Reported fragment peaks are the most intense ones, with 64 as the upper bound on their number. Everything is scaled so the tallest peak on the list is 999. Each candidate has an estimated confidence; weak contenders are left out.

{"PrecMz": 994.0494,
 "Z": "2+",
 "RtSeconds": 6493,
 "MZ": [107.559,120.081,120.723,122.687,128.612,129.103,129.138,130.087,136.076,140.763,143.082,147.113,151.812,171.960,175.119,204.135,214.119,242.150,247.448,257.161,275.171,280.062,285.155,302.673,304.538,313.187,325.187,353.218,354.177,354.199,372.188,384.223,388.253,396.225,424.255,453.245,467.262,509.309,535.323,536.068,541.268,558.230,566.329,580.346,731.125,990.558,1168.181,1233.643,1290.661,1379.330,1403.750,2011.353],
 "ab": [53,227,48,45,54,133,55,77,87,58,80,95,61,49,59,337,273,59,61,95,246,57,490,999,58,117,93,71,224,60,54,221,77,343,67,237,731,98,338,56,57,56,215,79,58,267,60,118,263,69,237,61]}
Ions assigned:
y1+ 147.113
y2+ 204.135
y3+ 275.171
y4+ 388.253
y5+ 535.323
y10+ 990.558
y13+ 1233.643
y14+ 1290.661
y15+ 1403.750
b2+ 143.082
b3+ 214.119
b4+ 285.155
b5+ 384.223
y1-H2O+ 129.103
y1-NH3+ 130.087
y3-H2O+ 257.161
b6-H2O+ 453.245
b7-H2O+ 566.329
int AAV 242.150
int AAAV 313.187
immonium F 120.081
Putative peptide: AAAAVSIIGGADGPTSIFLAGK [0.99]
PTMs: none
Chemical formula: C89H147N23O28
Calculated mass: 1986.0786 Da
Precursor mass error: +2.8 ppm
Bonds covered: 13 of 21
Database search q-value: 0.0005
Observed mass: 1986.084 Da
Stretches of unproven order: S6-I7, G10-D12, G13-I17

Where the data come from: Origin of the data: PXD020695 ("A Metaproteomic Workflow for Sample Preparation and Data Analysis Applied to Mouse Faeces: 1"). Methodological study of metaproteomics on mouse faeces, assessing sample preparation (with or without low speed centrifugation to remove debris) and data analysis strategies such as metagenome-derived versus single-organism databases and one- versus two-step searches. Metaproteome results are compared with metagenome taxonomy and function. The sample: organism: mouse gut metagenome; material: faeces. The peptides come from proteins digested with trypsin. The mass spectrometer used was Q Exactive HF, with HCD as the fragmentation method.